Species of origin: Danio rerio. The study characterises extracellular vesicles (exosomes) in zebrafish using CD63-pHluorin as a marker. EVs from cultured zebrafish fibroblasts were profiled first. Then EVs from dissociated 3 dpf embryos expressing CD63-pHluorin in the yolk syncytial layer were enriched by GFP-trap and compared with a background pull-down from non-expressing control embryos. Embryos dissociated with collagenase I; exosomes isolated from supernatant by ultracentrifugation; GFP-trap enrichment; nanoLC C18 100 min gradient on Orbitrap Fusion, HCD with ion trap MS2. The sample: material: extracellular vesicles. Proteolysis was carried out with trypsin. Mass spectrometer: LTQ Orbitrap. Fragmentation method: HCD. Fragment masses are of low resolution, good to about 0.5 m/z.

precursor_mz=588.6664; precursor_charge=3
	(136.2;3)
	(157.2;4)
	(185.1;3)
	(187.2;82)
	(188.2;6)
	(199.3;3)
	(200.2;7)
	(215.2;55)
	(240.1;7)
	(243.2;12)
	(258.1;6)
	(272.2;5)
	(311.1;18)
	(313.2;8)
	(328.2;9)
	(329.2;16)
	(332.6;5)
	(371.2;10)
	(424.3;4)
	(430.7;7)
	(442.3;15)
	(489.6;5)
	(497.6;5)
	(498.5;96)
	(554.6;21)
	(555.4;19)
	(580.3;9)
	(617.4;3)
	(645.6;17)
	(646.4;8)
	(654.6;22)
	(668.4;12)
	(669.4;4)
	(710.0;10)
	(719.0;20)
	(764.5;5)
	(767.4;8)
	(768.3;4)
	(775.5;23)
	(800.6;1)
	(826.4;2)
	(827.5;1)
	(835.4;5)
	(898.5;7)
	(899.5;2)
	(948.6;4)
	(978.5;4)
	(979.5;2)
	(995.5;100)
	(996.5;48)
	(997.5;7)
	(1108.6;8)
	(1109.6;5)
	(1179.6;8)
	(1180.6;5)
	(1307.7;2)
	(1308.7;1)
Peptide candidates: {"TIIEQALPMVNGPKPR": "high, 99%"}
Modifications: none
Formula: C78H134N22O22S
Precursor mass error: +0.6 ppm
Intensity explained: 71%
Bond coverage: 10 of 15
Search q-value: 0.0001
Precursor neutral mass: 1762.977 Da
Stretches of unproven order: T1-I2, N11-K14, P15-R16
Peak annotations: 995.5 [y9], 498.5 [y9++], 187.2 [a2], 215.2 [b2], 996.5 [y9 isotope], 775.5 [y14++], 654.6 [y12++], 719.0 [y13++], 329.2 [b6++], 668.4 [y6], 710.0 [y13-H2O++], 328.2 [b3], 1179.6 [y11], 767.4 [y7], 1108.6 [y10], 898.5 [y8], 1180.6 [y11 isotope], 272.2 [y2], 1109.6 [y10 isotope], 978.5 [y9-NH3], 768.3 [y7 isotope], 157.2 [y1-H2O], 669.4 [y6 isotope], 899.5 [y8 isotope], 979.5 [y9-NH3 isotope], 1307.7 [y12], 1308.7 [y12 isotope]